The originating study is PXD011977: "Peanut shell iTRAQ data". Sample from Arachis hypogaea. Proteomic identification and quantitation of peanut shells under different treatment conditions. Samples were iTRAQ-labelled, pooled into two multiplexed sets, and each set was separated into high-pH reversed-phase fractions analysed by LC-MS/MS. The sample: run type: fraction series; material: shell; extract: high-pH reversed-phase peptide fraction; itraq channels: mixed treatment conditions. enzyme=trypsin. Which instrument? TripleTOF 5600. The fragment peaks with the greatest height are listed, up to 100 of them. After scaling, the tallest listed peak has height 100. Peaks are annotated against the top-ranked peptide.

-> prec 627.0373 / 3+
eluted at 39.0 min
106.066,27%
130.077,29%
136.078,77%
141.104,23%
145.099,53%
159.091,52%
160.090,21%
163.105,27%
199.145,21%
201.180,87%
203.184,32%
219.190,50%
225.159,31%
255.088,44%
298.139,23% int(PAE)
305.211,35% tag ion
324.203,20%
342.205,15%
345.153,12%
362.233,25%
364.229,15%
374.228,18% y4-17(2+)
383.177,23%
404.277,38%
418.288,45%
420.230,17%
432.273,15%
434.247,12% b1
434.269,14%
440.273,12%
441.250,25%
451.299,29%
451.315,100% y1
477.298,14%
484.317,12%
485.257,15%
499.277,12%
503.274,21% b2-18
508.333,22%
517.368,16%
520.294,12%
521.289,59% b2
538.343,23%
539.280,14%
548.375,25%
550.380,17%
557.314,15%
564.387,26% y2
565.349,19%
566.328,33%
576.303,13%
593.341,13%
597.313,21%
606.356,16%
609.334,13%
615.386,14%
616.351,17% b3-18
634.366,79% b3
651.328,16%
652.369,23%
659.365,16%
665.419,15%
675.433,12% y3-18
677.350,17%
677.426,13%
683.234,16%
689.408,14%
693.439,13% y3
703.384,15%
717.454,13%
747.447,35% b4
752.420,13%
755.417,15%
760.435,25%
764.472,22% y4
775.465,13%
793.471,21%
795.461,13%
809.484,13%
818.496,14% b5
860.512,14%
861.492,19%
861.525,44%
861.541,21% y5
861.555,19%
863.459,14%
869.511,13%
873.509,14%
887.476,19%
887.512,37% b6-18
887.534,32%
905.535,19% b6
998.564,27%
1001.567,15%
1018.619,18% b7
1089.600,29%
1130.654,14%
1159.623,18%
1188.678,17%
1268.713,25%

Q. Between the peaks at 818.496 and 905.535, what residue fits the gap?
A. Difference 87.039, in line with serine (S) (residue mass 87.032).

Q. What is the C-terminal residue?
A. The residue is lysine (K).

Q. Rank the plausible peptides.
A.
1. [+304.2054]-ESILASIPAELK[+304.2054], probability 0.90

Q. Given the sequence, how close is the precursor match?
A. The theoretical m/z is 627.0502, which gives an error of -20.6 ppm.

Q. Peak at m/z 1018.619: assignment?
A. The peak at m/z 1018.619 comes from b7, that is, the first 7 residues (ESILASI), charge 1+.

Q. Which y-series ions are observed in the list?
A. y1, y2, y3, y4 and y5.

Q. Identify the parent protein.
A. PPIase cyclophilin-type domain-containing protein (Ahy_B03g066400, A0A445A451), residues 193 to 204 (not unique: other genes encoding it, 1).